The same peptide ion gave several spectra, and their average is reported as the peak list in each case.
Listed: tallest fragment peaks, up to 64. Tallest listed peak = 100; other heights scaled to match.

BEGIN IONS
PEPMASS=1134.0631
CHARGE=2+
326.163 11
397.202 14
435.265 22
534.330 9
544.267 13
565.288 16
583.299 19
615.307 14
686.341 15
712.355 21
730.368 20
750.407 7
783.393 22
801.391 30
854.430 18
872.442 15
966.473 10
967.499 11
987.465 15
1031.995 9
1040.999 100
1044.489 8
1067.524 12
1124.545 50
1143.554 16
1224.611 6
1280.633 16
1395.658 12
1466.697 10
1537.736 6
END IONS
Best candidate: SVPLDAFAADGVGTDTDTVLFR, 0.99
Modified residues: none | Backbone bonds with an ion: 13 of 21 | Order taken from the database: S1-V2, P3-A6, D15-T16, D17-T18, L20-R22
Fragment assignments: 1040.999 is y20(2+); 1124.545 is y10; 435.265 is y3; 783.393 is b8-H2O; 712.355 is b7-H2O; 730.368 is b7; 583.299 is b6; 854.430 is b9-H2O; 1143.554 is b12; 565.288 is b6-H2O; 1280.633 is y12; 872.442 is b9; 987.465 is b10; 397.202 is internal PLDA; 615.307 is internal PLDAFA; 544.267 is internal PLDAF; 1067.524 is y9; 1395.658 is y13; 326.163 is internal PLD; 966.473 is y8; 1466.697 is y14; 534.330 is y4; 1031.995 is y20-H2O(2+); 1044.489 is b11; 750.407 is y6; 1537.736 is y15

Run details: The analysed material came from Zea mays. Fragmented using CID.